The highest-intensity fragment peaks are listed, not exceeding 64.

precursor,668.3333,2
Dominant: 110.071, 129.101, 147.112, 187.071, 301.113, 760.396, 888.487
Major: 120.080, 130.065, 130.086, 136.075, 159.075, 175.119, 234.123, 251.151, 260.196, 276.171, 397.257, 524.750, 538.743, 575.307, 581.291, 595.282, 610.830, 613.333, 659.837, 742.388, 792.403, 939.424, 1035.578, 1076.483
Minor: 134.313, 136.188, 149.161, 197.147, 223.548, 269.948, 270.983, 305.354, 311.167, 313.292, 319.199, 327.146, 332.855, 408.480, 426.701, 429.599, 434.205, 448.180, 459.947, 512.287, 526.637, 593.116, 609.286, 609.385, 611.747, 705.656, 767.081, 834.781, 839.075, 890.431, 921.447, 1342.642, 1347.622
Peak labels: 147.112 is y1 | 260.196 is y2 | 397.257 is y3 | 512.287 is y4 | 613.333 is y5 | 760.396 is y6 | 888.487 is y7 | 1035.578 is y8 | 575.307 is y9^2 | 610.830 is y10^2 | 187.071 is b2 | 301.113 is b3 | 448.180 is b4 | 939.424 is b8 | 1076.483 is b9 | 538.743 is b9^2 | 595.282 is b10^2 | 129.101 is y1-H2O | 130.086 is y1-NH3 | 742.388 is y6-H2O | 159.075 is a2 | 659.837 is precursor-NH3^2 | 251.151 is internal HL | 276.171 is internal FK | 110.071 is imm(H) | 120.080 is imm(F)
Best candidate: N[+0.9840]ANFKFTDHLK, 99%
Mods: deamidation on N1
Elemental formula: C61H90N16O18
Calculated mass: 1334.6619 Da
Share of listed intensity explained: 69%
Bonds covered: 10 of 10
Protein match: Haptoglobin (HP, P00738)
Measured neutral mass: 1334.652 Da

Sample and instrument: The sample was obtained from Homo sapiens. Digestion was done with trypsin. Ion dissociation was performed by HCD.